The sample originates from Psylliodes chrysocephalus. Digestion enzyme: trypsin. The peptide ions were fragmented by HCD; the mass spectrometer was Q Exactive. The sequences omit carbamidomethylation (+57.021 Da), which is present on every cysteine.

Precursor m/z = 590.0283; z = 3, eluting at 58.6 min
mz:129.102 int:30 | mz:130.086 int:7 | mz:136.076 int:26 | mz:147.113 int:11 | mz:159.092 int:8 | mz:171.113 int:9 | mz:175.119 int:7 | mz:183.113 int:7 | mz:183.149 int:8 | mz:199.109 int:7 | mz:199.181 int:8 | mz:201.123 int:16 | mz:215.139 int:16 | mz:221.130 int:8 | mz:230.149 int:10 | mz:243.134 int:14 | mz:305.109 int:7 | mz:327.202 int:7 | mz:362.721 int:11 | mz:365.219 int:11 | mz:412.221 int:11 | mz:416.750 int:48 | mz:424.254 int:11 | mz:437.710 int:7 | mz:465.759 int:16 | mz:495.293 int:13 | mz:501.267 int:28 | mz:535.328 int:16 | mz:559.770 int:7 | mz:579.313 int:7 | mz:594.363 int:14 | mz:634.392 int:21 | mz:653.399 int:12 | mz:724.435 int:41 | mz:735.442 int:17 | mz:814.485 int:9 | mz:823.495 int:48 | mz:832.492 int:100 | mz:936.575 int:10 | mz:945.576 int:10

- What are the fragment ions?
  m/z 147.113: y(1)
m/z 365.219: y(3)
m/z 183.113: y(3)²⁺
m/z 535.328: y(5)
m/z 634.392: y(6)
m/z 735.442: y(7)
m/z 832.492: y(8)
m/z 416.750: y(8)²⁺
m/z 945.576: y(9)
m/z 230.149: b(2)
m/z 327.202: b(3)
m/z 653.399: b(7)
m/z 724.435: b(8)
m/z 362.721: b(8)²⁺
m/z 823.495: b(9)
m/z 129.102: y(1)-H2O
m/z 130.086: y(1)-NH3
m/z 201.123: y(2)-NH3
m/z 814.485: y(8)-H2O
m/z 171.113: IG internal
m/z 199.109: PT internal
m/z 424.254: PIGGV internal
m/z 495.293: PIGGVA internal

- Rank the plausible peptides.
  TKPIGGVAVLPTVGLFAK
Conf.: confident, 99%

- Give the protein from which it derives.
  Moesin/ezrin/radixin homolog 1 (PSYICH_LOCUS12471, A0A9P0D1A4), residues 416 to 433.

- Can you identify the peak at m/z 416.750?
  m/z: 416.750 | Ion: y(8)²⁺ | Description: the last 8 residues (PTVGLFAK), charge 2+

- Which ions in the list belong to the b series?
  b2, b3, b7, b8 and b9.